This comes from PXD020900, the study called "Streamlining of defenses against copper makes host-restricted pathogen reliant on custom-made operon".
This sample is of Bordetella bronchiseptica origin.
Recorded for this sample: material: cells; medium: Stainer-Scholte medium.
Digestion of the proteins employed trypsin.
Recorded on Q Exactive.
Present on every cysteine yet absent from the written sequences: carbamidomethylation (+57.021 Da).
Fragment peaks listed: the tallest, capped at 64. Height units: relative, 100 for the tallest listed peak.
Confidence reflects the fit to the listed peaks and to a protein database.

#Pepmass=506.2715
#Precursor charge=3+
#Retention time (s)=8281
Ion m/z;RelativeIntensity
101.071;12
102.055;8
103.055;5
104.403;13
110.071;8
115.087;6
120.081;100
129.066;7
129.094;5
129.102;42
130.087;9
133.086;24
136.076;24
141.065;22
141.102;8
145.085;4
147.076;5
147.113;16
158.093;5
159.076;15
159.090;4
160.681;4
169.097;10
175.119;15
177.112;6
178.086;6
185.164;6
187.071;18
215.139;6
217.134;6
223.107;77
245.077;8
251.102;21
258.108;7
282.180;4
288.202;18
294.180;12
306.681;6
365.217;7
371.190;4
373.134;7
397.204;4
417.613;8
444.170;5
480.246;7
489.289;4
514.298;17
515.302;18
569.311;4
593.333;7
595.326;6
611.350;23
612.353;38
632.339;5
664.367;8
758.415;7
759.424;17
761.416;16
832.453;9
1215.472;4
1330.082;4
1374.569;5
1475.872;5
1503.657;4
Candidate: ADEQLKAPALDAFK
Assignment confidence: firm, 99%
Lower-ranked matches: none close
Molecular formula: C68H109N17O22; Theoretical neutral mass: 1515.7933 Da; Mass error: -0.4 ppm; Share of listed intensity explained: 38%; Backbone bonds with an ion: 10 of 13; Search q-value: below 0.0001; Protein match: Pyruvate dehydrogenase E1 component (aceE, A0ABR4RFW5); Residues: 480-493; Precursor neutral mass: 1515.793 Da; Order not fixed by the main ion series: A1-D2, E3-Q4, L5-K6
Peak labels: 101.07: Imm-Q | 102.06: Imm-E | 120.08: Imm-F | 129.10: y1-H2O | 130.09: y1-NH3 | 147.11: y1 | 159.08: a2 | 187.07: b2 | 282.18: int PAL | 294.18: y2 | 365.22: y3 | 371.19: int EQL | 373.13: int DEQ | 397.20: int PALD | 444.17: b4 | 480.25: y4 | 593.33: y5 | 664.37: y6 | 761.42: y7 | 832.45: y8